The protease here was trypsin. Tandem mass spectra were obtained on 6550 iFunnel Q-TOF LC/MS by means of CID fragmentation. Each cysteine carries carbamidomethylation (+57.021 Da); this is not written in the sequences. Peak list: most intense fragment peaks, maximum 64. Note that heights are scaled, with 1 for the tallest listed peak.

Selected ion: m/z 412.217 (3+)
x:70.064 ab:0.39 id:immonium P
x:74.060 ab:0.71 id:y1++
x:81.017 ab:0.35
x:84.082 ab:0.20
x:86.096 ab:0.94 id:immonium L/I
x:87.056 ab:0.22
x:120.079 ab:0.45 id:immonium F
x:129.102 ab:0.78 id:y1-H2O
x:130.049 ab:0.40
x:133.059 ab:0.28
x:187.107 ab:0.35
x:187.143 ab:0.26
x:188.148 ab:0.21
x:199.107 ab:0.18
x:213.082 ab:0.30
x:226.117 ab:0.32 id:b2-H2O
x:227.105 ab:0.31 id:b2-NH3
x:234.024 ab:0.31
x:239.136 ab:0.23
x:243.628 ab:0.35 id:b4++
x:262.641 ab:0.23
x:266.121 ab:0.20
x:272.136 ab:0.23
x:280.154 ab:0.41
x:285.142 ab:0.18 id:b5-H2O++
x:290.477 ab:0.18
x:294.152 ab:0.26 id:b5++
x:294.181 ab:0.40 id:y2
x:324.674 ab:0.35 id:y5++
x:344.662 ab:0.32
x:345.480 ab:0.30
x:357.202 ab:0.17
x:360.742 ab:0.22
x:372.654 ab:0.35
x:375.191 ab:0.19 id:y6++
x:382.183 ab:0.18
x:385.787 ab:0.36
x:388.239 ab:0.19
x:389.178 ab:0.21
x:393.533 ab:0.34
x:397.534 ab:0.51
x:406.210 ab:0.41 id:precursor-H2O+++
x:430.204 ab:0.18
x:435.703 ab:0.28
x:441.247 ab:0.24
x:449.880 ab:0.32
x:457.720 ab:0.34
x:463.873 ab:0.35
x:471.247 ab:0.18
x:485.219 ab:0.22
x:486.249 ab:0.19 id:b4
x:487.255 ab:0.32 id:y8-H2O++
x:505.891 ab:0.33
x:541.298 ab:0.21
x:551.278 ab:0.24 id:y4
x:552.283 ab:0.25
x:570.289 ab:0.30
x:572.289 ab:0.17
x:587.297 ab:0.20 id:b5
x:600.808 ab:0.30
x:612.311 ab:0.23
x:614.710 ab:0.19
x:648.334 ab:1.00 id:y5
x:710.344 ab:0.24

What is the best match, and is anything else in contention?
DKIETPEQFK [highly likely]